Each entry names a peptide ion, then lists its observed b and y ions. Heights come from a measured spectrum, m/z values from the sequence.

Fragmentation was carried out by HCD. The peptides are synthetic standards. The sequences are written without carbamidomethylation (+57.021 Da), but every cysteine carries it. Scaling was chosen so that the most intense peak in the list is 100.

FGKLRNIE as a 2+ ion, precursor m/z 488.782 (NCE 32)
644.373: 100 "y5", 829.504: 91 "b7", 415.256: 78 "b7++", 386.737: 32 "y6++", 531.289: 31 "y4", 772.468: 31 "y6", 358.714: 24 "b6++", 148.060: 21 "y1"
716.420: 20 "b6", 205.097: 12 "b2", 446.276: 7 "b4", 261.145: 6 "y2", 333.192: 5 "b3", 602.377: 5 "b5", 301.692: 2 "b5++"

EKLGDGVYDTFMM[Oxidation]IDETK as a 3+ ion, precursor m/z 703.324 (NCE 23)
883.390: 100 "y7", 752.349: 74 "y6", 605.314: 52 "y5", 442.199: 40 "y7++", 1030.458: 36 "y8", 492.230: 30 "y4", 699.367: 25 "b7", 515.733: 23 "y8++"
539.756: 23 "b10++", 248.160: 22 "y2", 566.257: 19 "y9++", 705.302: 18 "y11++", 977.457: 16 "b9", 1078.505: 16 "b10", 147.113: 14 "y1", 376.678: 12 "y6++"
613.290: 12 "b11++", 678.811: 12 "b12++", 1131.506: 12 "y9", 1225.573: 12 "b11", 862.430: 11 "b8", 866.384: 11 "b15++", 925.913: 11 "y16++", 930.905: 10 "b16++"
1246.533: 9 "y10", 600.299: 8 "b6", 377.203: 5 "y3", 808.870: 5 "b14++", 258.145: 4 "b2", 489.232: 3 "b9++", 543.277: 3 "b5", 623.770: 3 "y10++"

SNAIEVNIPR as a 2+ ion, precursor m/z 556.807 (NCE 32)
727.410: 100 "y6", 273.119: 68 "b3", 202.082: 66 "b2", 840.494: 40 "y7", 598.367: 36 "y5", 911.531: 28 "y8", 272.172: 25 "y2", 499.299: 20 "y4"
385.256: 5 "y3", 386.203: 4 "b4", 175.119: 3 "y1", 515.246: 2 "b5"

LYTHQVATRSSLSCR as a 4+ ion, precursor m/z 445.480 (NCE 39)
632.825: 100 "y11++", 568.796: 51 "y10++", 519.261: 29 "y9++", 175.119: 23 "y1", 709.330: 20 "y6", 467.905: 17 "y12+++", 701.354: 15 "y12++", 422.182: 13 "y3"
622.298: 9 "y5", 535.266: 7 "y4", 751.878: 6 "y13++", 483.743: 5 "y8++", 335.150: 4 "y2", 501.588: 1 "y13+++"

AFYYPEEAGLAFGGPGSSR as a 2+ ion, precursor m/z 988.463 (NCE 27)
1431.686: 100 "y15", 382.176: 77 "b3", 716.347: 56 "y15++", 797.878: 31 "y16++", 1005.511: 29 "y11", 835.406: 27 "y9", 764.369: 26 "y8", 219.113: 25 "b2"
617.300: 25 "y7", 1076.548: 18 "y12", 560.279: 10 "y6", 1205.591: 10 "y13", 503.257: 8 "y5", 545.239: 7 "b4", 1594.750: 7 "y16", 948.490: 6 "y10"
1334.634: 6 "y14", 971.415: 4 "b8", 262.151: 3 "y2", 900.377: 3 "b7", 1141.520: 3 "b10", 175.119: 2 "y1", 349.183: 2 "y3", 1028.436: 2 "b9"
1212.557: 2 "b11", 1757.813: 2 "y17", 642.292: 1 "b5", 879.410: 1 "y17++"

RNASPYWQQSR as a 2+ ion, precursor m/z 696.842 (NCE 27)
1236.576: 100 "y10", 689.337: 93 "b6", 875.416: 70 "b7", 175.119: 68 "y1", 964.464: 66 "y7", 1003.474: 59 "b8", 429.220: 52 "b4", 1122.533: 39 "y9"
1218.565: 37 "b10", 1051.496: 29 "y8", 1131.533: 27 "b9", 271.151: 17 "b2", 342.188: 16 "b3", 390.210: 16 "y3", 438.212: 9 "b7++", 704.347: 9 "y5"
262.151: 8 "y2", 566.270: 7 "b9++", 609.786: 7 "b10++", 526.251: 5 "y8++"

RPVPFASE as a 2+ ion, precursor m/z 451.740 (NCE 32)
668.388: 100 "b6", 148.060: 96 "y1", 235.092: 93 "y2", 597.351: 92 "b5", 353.230: 78 "b3", 755.420: 22 "b7", 254.161: 15 "b2", 225.645: 8 "b4++"
550.251: 6 "y5", 450.282: 5 "b4", 306.130: 3 "y3", 334.698: 3 "b6++", 378.214: 3 "b7++"

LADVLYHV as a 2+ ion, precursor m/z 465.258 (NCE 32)
255.145: 100 "y2", 418.208: 35 "y3", 745.388: 34 "y6", 816.425: 33 "y7", 185.128: 32 "b2", 118.086: 23 "y1", 300.155: 23 "b3", 531.293: 18 "y4"
630.361: 14 "y5", 399.224: 9 "b4"

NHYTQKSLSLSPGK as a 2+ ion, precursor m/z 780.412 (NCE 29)
301.187: 100 "y3", 252.109: 79 "b2", 1308.716: 42 "y12", 147.113: 35 "y1", 388.219: 34 "y4", 1259.638: 31 "b11", 1145.652: 30 "y11", 723.391: 28 "y13++"
415.172: 26 "b3", 1172.606: 16 "b10", 788.451: 15 "y8", 204.134: 9 "y2", 516.220: 9 "b4", 588.335: 9 "y6", 707.360: 8 "b13++", 916.546: 8 "y9"
644.279: 7 "b5", 654.862: 7 "y12++", 972.490: 7 "b8", 1059.522: 6 "b9", 1044.605: 5 "y10"

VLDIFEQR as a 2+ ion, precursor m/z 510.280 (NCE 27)
807.400: 100 "y6", 579.289: 41 "y4", 213.160: 35 "b2", 328.187: 32 "b3", 692.373: 20 "y5", 920.484: 12 "y7", 432.220: 10 "y3", 303.178: 8 "y2"
175.119: 3 "y1", 460.745: 3 "y7++", 441.271: 2 "b4", 346.690: 1 "y5++"

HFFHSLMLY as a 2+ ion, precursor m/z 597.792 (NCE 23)
507.255: 100 "b8++", 450.713: 98 "b7++", 900.419: 38 "b7", 295.165: 24 "y2", 385.193: 24 "b6++", 182.081: 15 "y1", 769.378: 12 "b6", 1013.503: 10 "b8"
426.206: 6 "y3", 569.262: 5 "b4", 285.135: 4 "b2", 910.449: 4 "y7", 328.651: 3 "b5++", 656.294: 3 "b5", 1057.518: 3 "y8", 763.381: 2 "y6"
626.322: 1 "y5"

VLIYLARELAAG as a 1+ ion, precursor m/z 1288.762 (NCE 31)
1213.730: 100 "b11", 829.529: 93 "b7", 326.244: 84 "b3", 489.307: 82 "b4", 958.572: 72 "b8", 1142.693: 56 "b10", 673.428: 42 "b6", 602.391: 39 "b5"
213.160: 38 "b2", 687.378: 31 "y7", 800.462: 29 "y8", 1071.656: 27 "b9"

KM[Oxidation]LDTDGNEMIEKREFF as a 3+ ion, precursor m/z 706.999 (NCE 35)
855.436: 100 "y6", 166.086: 86 "y1", 726.393: 86 "y5", 968.520: 62 "y7", 598.298: 52 "y4", 313.155: 19 "y2", 1099.560: 19 "y8", 195.114: 14 "b3++"
276.138: 14 "b2", 363.700: 14 "y5++", 484.764: 14 "y7++", 700.337: 14 "y11++", 777.345: 14 "b7", 808.375: 14 "y13++", 891.388: 14 "b8", 922.430: 14 "y15++"
303.152: 10 "b5++", 428.222: 10 "y6++", 504.249: 10 "b4", 510.719: 10 "b9++", 550.284: 10 "y8++", 720.323: 10 "b6", 761.350: 10 "b13++", 865.888: 10 "y14++"
995.948: 10 "y16++", 1020.430: 10 "b9", 1228.603: 10 "y9", 389.222: 5 "b3", 446.197: 5 "b8++", 757.851: 5 "y12++"